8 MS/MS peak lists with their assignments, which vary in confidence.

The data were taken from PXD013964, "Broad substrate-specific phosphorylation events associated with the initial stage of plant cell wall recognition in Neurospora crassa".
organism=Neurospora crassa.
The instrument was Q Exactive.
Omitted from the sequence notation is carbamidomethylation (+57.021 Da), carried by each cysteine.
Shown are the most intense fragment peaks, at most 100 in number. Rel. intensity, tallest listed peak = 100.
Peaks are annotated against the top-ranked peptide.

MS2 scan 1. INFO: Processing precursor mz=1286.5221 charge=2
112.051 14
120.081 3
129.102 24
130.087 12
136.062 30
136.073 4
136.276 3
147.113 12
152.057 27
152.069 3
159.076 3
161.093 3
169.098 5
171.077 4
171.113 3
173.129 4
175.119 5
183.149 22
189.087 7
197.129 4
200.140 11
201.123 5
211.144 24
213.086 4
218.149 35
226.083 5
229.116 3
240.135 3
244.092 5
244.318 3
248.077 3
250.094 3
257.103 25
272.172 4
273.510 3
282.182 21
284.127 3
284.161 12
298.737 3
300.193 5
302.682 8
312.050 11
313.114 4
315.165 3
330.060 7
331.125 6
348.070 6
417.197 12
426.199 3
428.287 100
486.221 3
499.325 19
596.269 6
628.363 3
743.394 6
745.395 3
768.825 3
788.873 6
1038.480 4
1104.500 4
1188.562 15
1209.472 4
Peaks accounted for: none
Candidates: unknown

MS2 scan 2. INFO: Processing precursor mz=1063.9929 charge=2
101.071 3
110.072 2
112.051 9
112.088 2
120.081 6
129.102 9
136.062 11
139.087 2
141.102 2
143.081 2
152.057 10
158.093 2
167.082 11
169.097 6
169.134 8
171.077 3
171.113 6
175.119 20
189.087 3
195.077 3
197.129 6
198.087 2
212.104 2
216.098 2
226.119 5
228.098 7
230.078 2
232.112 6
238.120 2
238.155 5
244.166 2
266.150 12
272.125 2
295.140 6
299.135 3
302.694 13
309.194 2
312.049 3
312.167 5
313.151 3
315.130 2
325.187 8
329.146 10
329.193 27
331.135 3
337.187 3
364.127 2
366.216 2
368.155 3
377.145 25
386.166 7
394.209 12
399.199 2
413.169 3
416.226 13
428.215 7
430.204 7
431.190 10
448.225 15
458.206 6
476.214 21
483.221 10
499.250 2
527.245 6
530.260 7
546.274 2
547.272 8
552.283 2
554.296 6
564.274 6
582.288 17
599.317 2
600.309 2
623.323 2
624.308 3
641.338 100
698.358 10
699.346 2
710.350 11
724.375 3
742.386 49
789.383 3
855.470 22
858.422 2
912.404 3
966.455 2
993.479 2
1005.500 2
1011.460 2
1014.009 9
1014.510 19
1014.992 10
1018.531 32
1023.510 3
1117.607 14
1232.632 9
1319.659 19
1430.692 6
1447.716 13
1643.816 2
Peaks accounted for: [(175.119, "y1 +R"), (329.193, "y3 +PG"), (416.226, "y4 +S"), (641.338, "y6 +PQ"), (742.386, "y7 +T"), (855.470, "y8 +I"), (1018.531, "y9 +Y"), (1117.607, "y10 +V"), (1232.632, "y11 +D"), (1319.659, "y12 +S"), (1447.716, "y13 +Q"), (189.087, "b2 +ST"), (158.093, "y1-NH3"), (312.167, "y3-NH3"), (399.199, "y4-NH3"), (623.323, "y6-H2O"), (624.308, "y6-NH3"), (1430.692, "y13-NH3"), (171.077, "b2-H2O"), (228.098, "b3-H2O"), (299.135, "b4-H2O"), (386.166, "b5-H3PO4"), (483.221, "b6-H3PO4"), (582.288, "b7-H3PO4"), (710.350, "b8-H3PO4"), (912.404, "b10-H3PO4"), (1014.992, "precursor-H3PO4^2"), (169.134, "int PV-CO"), (197.129, "int PV"), (198.087, "int QS-H2O"), (216.098, "int QS"), (226.119, "int PQ"), (295.140, "int PQS-H2O"), (313.151, "int PQS"), (325.187, "int PVQ"), (364.127, "int S[Phospho]PV"), (527.245, "int PVQSD"), (101.071, "immonium Q"), (112.088, "immonium R-NH3")]
Candidates:
1) STGAS[Phospho]PVQSDVYITPQSPGR | 0.90
2) S[Phospho]TGASPVQSDVYITPQSPGR | 0.05
Positional isomers that this scan does not fully resolve.
Elemental formula: C87H140N25O35P
Bonds covered: 12 of 19
Residues whose order the peaks leave open: S1-T2, G3-V7, P15-Q16, P18-G19

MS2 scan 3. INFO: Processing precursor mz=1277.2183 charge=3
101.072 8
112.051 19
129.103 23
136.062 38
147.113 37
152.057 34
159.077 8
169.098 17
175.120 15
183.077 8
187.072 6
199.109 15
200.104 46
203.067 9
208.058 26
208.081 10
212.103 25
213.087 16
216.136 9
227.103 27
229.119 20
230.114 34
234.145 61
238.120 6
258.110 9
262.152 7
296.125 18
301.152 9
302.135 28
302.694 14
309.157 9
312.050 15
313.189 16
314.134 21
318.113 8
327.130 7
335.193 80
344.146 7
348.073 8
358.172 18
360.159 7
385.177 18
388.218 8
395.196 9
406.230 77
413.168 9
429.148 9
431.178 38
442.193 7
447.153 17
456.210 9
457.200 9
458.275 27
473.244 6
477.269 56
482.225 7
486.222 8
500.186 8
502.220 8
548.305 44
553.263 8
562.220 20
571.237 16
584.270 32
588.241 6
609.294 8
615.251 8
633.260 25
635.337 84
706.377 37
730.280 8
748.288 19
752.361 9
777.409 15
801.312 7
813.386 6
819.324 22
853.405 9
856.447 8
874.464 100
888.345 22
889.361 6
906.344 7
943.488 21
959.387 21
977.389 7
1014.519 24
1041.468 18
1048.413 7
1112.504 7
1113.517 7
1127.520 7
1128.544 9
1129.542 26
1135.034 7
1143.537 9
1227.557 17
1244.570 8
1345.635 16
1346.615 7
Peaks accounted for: [(147.113, "y1 +K"), (234.145, "y2 +S"), (335.193, "y3 +T"), (406.230, "y4 +A"), (477.269, "y5 +A"), (548.305, "y6 +A"), (635.337, "y7 +S"), (706.377, "y8 +A"), (777.409, "y9 +A"), (874.464, "y10 +P"), (1041.468, "y11 +S[Phospho]"), (1112.504, "y12 +A"), (203.067, "b2 +SD"), (302.135, "b3 +V"), (431.178, "b4 +E"), (562.220, "b5 +M"), (633.260, "b6 +A"), (748.288, "b7 +D"), (819.324, "b8 +A"), (906.344, "b9 +S"), (977.389, "b10 +A"), (1048.413, "b11 +A"), (129.103, "y1-H2O"), (216.136, "y2-H2O"), (388.218, "y4-H2O"), (856.447, "y10-H2O"), (943.488, "y11-H3PO4"), (1014.519, "y12-H3PO4"), (1129.542, "y13-H3PO4"), (1244.570, "y14-H3PO4"), (1345.635, "y15-H3PO4"), (1143.537, "y24-H3PO4^2"), (413.168, "b4-H2O"), (615.251, "b6-H2O"), (730.280, "b7-H2O"), (801.312, "b8-H2O"), (888.345, "b9-H2O"), (959.387, "b10-H2O"), (159.077, "int AS"), (169.098, "int PA"), (187.072, "int AD"), (199.109, "int TP"), (200.104, "int AQ"), (212.103, "int QT-H2O"), (227.103, "int PE"), (229.119, "int VE"), (230.114, "int QT"), (258.110, "int ADA"), (296.125, "int PES-H2O"), (301.152, "int AQT"), (314.134, "int PES"), (318.113, "int MAD"), (344.146, "int DVE"), (358.172, "int QTQ"), (360.159, "int VEM"), (385.177, "int APES"), (395.196, "int PAPE"), (447.153, "int EMAD"), (456.210, "int PESAA"), (482.225, "int PAPES"), (553.263, "int PAPESA"), (584.270, "int PESAAQ"), (101.072, "immonium Q"), (889.361, "b9-H2O 13C"), (1113.517, "y12 13C")]
Candidates:
1) SDVEMADASAAQTPAPESAAQTQQTDDAS[Phospho]PAASAAATSK picked at isotope +1 | 0.98
Elemental formula: C150H243N44O69PS
Bonds covered: 22 of 38
Residues whose order the peaks leave open: S1-D2, Q12-D27

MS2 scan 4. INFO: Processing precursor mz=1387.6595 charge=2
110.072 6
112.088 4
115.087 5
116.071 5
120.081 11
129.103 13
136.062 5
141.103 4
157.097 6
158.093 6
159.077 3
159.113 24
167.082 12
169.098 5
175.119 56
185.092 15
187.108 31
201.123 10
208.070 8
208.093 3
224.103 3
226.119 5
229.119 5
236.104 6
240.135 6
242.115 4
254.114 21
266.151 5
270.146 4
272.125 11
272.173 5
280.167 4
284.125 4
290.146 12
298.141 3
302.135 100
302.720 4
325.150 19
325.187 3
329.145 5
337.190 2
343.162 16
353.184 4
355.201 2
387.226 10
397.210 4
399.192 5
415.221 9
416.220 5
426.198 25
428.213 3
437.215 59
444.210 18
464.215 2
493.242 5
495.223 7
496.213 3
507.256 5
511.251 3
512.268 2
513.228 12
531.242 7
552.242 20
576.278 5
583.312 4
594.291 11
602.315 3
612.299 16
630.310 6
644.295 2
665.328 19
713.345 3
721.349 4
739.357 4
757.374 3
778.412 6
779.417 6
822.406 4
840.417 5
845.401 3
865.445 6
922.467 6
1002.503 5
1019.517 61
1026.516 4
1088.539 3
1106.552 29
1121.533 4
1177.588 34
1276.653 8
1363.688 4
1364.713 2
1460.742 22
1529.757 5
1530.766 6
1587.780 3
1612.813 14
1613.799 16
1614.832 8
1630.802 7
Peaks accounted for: none
Candidates: unidentified

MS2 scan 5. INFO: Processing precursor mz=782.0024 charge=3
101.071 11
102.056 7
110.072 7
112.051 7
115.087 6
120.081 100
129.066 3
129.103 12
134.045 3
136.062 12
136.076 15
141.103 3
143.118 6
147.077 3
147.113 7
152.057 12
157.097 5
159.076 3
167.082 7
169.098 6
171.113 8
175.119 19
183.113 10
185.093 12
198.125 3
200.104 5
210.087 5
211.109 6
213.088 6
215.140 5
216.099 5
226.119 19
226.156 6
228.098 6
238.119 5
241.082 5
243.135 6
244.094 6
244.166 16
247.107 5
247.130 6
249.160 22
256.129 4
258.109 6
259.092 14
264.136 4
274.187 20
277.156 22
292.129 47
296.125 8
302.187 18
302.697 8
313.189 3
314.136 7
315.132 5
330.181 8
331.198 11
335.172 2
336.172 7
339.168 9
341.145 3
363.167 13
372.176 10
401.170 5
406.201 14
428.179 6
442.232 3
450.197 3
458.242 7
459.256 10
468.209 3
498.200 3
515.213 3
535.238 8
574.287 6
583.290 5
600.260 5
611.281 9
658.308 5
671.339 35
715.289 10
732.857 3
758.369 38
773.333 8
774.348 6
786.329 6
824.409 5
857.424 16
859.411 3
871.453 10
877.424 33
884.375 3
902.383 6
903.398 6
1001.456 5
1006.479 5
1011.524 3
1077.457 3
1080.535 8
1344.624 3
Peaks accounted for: [(147.113, "y1 +K"), (244.166, "y2 +P"), (331.198, "y3 +S"), (459.256, "y4 +Q"), (574.287, "y5 +D"), (671.339, "y6 +P"), (336.172, "y6^2"), (758.369, "y7 +S"), (871.453, "y8 +L"), (292.129, "b3 +SGF"), (363.167, "b4 +A"), (1077.457, "b11"), (129.103, "y1-H2O"), (226.156, "y2-H2O"), (313.189, "y3-H2O"), (157.097, "y3-H2O^2"), (442.232, "y4-NH3"), (264.136, "a3"), (335.172, "a4"), (238.119, "int APS-H2O"), (256.129, "int APS"), (296.125, "int PSE-H2O"), (314.136, "int PSE"), (315.132, "int AQD"), (341.145, "int PDQ"), (401.170, "int PSES"), (428.179, "int SPDQ"), (600.260, "int PSESAQ"), (101.071, "immonium Q"), (102.056, "immonium E"), (120.081, "immonium F")]
Candidates:
1) SGFAPSESAQDASS[Phospho]ALSPDQSPK | 0.45
2) SGFAPSESAQDAS[Phospho]SALSPDQSPK | 0.45
Positional isomers that this scan does not fully resolve.

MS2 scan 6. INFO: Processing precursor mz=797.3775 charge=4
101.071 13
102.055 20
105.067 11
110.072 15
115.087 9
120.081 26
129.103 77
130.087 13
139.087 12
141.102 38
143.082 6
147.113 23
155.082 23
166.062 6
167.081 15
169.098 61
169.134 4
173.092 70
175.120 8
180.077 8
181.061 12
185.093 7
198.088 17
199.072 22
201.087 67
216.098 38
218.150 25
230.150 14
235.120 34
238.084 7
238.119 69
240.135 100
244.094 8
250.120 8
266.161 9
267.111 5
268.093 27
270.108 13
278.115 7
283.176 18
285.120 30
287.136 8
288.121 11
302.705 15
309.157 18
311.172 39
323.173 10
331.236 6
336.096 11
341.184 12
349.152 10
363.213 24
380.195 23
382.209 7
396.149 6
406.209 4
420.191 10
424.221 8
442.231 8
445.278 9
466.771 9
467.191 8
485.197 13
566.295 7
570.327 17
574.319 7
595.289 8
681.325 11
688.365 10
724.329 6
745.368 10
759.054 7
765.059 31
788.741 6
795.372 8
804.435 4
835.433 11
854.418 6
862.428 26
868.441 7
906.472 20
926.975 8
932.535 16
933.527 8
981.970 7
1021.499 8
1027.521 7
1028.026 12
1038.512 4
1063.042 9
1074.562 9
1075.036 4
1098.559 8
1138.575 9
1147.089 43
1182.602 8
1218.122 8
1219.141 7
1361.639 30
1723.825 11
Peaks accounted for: none
Candidates: no reliable match

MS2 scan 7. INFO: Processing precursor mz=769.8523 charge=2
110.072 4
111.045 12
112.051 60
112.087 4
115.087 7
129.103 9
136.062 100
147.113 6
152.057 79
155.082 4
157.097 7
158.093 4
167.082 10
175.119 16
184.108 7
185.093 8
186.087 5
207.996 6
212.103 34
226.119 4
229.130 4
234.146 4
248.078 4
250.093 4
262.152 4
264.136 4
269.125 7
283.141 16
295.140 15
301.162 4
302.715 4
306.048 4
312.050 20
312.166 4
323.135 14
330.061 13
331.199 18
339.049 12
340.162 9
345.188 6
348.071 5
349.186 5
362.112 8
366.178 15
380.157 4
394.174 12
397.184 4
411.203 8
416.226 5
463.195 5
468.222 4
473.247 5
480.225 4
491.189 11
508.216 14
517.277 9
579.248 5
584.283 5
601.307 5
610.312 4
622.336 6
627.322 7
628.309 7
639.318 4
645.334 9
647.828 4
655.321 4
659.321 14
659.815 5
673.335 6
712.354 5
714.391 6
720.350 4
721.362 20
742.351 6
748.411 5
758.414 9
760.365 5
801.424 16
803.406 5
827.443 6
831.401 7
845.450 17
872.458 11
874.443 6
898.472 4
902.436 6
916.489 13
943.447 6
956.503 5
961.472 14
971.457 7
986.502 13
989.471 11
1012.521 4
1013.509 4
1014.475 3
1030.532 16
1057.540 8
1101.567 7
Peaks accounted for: [(175.119, "y1 +R"), (262.152, "y2 +S"), (226.119, "b3 +AGP"), (340.162, "b4 +N"), (411.203, "b5 +A"), (158.093, "y1-NH3"), (345.188, "y3-H3PO4"), (416.226, "y4-H3PO4"), (517.277, "y5-H3PO4"), (645.334, "y6-H3PO4"), (758.414, "y7-H3PO4"), (845.450, "y8-H3PO4"), (916.489, "y9-H3PO4"), (1030.532, "y10-H3PO4"), (1101.567, "y11-H3PO4"), (323.135, "b4-NH3"), (394.174, "b5-NH3"), (508.216, "b6-NH3"), (579.248, "b7-NH3"), (312.166, "a4"), (112.087, "immonium R-NH3")]
Candidates:
1) AGPNANASIQTAT[Phospho]SR | 0.60
2) AGPNANASIQTATS[Phospho]R | 0.30
3) AGPNANASIQT[Phospho]ATSR | 0.05
Positional isomers that this scan does not fully resolve.

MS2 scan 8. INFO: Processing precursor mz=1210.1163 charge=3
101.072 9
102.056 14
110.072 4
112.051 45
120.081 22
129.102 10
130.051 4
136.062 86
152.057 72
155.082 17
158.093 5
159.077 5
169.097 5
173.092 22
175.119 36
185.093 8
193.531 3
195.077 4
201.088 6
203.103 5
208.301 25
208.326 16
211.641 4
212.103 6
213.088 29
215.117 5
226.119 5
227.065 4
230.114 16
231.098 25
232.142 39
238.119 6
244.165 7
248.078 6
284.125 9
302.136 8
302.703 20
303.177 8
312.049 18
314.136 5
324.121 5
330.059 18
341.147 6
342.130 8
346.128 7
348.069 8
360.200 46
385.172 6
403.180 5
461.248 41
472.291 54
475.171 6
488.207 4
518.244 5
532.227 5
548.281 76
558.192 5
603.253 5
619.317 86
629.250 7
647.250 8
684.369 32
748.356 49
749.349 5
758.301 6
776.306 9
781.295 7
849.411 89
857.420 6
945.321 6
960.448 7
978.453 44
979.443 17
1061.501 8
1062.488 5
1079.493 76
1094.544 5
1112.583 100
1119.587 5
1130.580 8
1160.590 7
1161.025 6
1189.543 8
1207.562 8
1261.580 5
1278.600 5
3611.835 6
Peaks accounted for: [(175.119, "y1 +R"), (232.142, "y2 +G"), (303.177, "y3 +A"), (360.200, "y4 +G"), (461.248, "y5 +T"), (548.281, "y6 +S"), (619.317, "y7 +A"), (748.356, "y8 +E"), (849.411, "y9 +T"), (978.453, "y10 +E"), (1079.493, "y11 +T"), (1207.562, "y12 +Q"), (1278.600, "y13 +A"), (173.092, "b2 +AT"), (302.136, "b3 +E"), (403.180, "b4 +T"), (532.227, "b5 +E"), (647.250, "b6 +D"), (158.093, "y1-NH3"), (215.117, "y2-NH3"), (960.448, "y10-H2O"), (1061.501, "y11-H2O"), (1062.488, "y11-NH3"), (1189.543, "y12-H2O"), (1261.580, "y13-NH3"), (155.082, "b2-H2O"), (284.125, "b3-H2O"), (385.172, "b4-H2O"), (629.250, "b6-H2O"), (776.306, "b7-H2O"), (159.077, "int AS"), (201.088, "int AE"), (203.103, "int TE-CO"), (212.103, "int QT-H2O"), (213.088, "int TE-H2O"), (230.114, "int QT"), (231.098, "int TE"), (346.128, "int TED"), (475.171, "int ETED"), (101.072, "immonium Q"), (102.056, "immonium E"), (120.081, "immonium F"), (749.349, "y8 13C"), (979.443, "y10 13C")]
Candidates:
1) ATETEDFQT[Phospho]GAEEFSDDDS[Phospho]DAQTETEASTGAGR | 0.35
2) ATETEDFQT[Phospho]GAEEFS[Phospho]DDDSDAQTETEASTGAGR | 0.30
3) ATETEDFQTGAEEFS[Phospho]DDDS[Phospho]DAQTETEASTGAGR | 0.30
Positional isomers that this scan does not fully resolve.